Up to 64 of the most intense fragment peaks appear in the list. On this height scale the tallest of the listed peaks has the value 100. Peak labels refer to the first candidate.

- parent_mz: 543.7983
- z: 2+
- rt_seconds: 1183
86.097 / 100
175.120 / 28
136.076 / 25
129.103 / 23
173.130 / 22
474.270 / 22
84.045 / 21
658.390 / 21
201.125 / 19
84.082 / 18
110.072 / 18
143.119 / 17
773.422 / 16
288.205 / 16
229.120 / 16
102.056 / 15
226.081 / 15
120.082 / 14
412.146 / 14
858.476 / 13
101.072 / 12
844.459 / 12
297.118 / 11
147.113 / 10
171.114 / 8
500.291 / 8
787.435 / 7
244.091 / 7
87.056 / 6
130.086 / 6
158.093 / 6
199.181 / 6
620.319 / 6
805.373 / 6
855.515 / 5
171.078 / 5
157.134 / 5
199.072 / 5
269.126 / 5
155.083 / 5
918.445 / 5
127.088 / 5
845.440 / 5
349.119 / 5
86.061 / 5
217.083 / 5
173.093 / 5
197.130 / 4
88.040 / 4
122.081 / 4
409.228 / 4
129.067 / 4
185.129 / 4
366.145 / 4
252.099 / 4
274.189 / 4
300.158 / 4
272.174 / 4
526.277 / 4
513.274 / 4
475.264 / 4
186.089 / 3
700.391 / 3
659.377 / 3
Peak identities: Imm-E-H2O = 84.045, Imm-L/I = 86.097, Imm-E = 102.056, y1-NH3 = 158.093, y1 = 175.120, a2 = 201.125, b2 = 229.120, y2 = 274.189, b3 = 300.158, y4 = 500.291, y7 = 787.435, y8 = 858.476
Ranking:
1. VEASSLPEVR | very strong, 99%
PTMs: none
Mass error: +9.5 ppm
Matched intensity: 35%
Precursor neutral mass: 1085.582 Da

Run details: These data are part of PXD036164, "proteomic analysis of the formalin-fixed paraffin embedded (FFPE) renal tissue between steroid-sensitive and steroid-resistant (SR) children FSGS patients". Sample from Homo sapiens. Sample details: material: kidney biopsy, formalin-fixed paraffin-embedded; clinical group: focal segmental glomerulosclerosis (children). enzyme=trypsin. MS/MS on Q Exactive HF, fragmentation by HCD.